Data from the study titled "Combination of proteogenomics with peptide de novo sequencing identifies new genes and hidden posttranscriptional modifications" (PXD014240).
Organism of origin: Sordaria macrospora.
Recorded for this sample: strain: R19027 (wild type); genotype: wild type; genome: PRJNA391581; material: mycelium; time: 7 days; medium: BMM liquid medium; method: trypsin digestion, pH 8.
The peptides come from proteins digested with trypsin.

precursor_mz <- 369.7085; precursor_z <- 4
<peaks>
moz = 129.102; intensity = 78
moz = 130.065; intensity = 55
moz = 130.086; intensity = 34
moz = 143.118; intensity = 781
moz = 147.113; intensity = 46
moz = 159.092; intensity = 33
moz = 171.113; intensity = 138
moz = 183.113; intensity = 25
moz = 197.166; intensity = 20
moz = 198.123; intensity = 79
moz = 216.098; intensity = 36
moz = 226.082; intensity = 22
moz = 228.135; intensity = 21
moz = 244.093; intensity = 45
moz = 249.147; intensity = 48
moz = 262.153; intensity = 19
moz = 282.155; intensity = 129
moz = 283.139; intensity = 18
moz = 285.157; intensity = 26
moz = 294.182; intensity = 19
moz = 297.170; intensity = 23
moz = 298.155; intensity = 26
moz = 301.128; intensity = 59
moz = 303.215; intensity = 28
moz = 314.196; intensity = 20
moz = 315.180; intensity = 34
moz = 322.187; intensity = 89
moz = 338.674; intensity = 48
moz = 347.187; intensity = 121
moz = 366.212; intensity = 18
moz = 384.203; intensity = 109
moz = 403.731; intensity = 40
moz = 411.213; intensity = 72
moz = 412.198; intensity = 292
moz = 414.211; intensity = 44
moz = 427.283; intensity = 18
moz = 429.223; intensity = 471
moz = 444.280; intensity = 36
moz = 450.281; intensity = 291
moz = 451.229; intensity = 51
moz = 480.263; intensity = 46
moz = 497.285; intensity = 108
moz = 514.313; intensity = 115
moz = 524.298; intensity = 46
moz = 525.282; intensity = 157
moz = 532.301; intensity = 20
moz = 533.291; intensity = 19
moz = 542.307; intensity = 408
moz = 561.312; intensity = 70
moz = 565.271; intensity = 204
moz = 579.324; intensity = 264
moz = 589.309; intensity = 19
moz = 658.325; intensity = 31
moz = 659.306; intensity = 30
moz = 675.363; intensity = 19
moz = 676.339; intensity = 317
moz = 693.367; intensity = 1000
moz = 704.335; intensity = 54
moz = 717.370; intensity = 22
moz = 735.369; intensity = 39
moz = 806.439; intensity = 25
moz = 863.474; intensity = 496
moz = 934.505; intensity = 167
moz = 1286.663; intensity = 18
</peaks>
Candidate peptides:
#1 KWNLAGLNEFRK (very high, 99%)
Monoisotopic mass: 1474.8045 Da
Error: +0.3 ppm
Matched intensity: 81%
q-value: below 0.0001
Measured neutral mass: 1474.805 Da
Identified fragments: 129.102 = y1-H2O, 130.086 = y1-NH3, 143.118 = int GL-CO, 147.113 = y1, 159.092 = Imm-W, 171.113 = int GL, 216.098 = int NE-CO, 226.082 = int NE-H2O, 228.135 = int NL, 244.093 = int NE, 285.157 = int GLN, 297.170 = b2-H2O, 298.155 = b2-NH3, 301.128 = int WN, 303.215 = y2, 315.180 = b2, 338.674 = y5-NH3++, 347.187 = y5++, 403.731 = y6++, 411.213 = b3-H2O, 412.198 = b3-NH3, 414.211 = int WNL, 429.223 = b3, 450.281 = y3, 514.313 = a4, 524.298 = y9++, 525.282 = b4-NH3, 542.307 = b4, 561.312 = y4-H2O, 579.324 = y4, 675.363 = y5-H2O, 676.339 = y5-NH3, 693.367 = y5, 806.439 = y6, 863.474 = y7, 934.505 = y8